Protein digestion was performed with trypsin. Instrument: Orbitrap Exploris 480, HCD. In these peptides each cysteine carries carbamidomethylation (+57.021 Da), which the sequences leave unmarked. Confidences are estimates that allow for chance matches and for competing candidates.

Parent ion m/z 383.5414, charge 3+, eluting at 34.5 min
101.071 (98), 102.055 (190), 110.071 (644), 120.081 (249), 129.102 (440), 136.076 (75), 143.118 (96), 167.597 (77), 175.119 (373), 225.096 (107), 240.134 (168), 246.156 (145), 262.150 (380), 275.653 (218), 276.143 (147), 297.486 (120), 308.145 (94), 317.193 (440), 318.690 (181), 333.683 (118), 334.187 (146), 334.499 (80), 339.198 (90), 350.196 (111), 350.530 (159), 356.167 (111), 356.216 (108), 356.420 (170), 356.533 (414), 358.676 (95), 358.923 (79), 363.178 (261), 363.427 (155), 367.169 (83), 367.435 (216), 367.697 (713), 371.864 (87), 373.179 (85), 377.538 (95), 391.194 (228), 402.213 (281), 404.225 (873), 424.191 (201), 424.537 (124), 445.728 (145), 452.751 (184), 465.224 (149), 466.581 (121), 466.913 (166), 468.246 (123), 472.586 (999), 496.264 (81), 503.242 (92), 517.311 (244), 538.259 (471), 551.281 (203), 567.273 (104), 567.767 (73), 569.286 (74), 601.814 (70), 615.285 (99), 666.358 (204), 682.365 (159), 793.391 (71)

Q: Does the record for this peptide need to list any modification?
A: Yes, it has oxidation on M5.

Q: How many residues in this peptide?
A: Residues: 10.

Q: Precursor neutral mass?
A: The expression (m/z − 1.00728) × 3 evaluates to 1147.602 Da.

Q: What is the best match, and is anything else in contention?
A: QKVEM(ox)LSAAR
Confidence in the match: confident

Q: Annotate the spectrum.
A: 101.071 is a1, 102.055 is E immonium, 120.081 is b2-H2O^2+, 175.119 is y1, 240.134 is b2-NH3, 246.156 is y2, 308.145 is b5-NH3^2+, 317.193 is y3, 377.538 is p-H2O^3+, 404.225 is y4, 468.246 is b4-NH3, 517.311 is y5, 615.285 is b5-NH3, 793.391 is y7